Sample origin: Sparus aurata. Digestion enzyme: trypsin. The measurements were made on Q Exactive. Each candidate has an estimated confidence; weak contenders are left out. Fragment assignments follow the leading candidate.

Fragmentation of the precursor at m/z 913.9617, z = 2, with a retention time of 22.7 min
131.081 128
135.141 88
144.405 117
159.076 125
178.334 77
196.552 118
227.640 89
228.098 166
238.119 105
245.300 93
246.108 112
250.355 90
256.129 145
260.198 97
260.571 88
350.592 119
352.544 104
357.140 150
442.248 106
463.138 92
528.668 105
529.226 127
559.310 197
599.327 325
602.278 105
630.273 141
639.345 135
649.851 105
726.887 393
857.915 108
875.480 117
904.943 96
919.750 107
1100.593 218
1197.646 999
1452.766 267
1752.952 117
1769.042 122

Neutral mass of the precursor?
1825.909 Da, where the mass equals 2 times (m/z − 1.00728).

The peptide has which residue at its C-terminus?
Lysine (K).

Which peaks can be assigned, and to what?
mz,ion
1197.646,y11
726.887,y14++
599.327,y11++
1452.766,y14
1100.593,y10
559.310,y5
228.098,b3-H2O
357.140,b4-H2O
256.129,internal PGT
630.273,b7
639.345,internal PPQTSK
131.081,a2
529.226,b6
159.076,b2
875.480,y8
246.108,b3
238.119,internal PGT-H2O
602.278,a7
649.851,y12++
260.198,y2

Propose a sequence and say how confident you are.
SASEPGTPPQTSKPSDLK, probability 0.99

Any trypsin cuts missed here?
No missed cleavages.

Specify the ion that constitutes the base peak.
m/z 1197.646 is y11: the last 11 residues (PPQTSKPSDLK), charge 1+.

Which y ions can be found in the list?
y2, y5, y8, y10, y11, y12 and y14.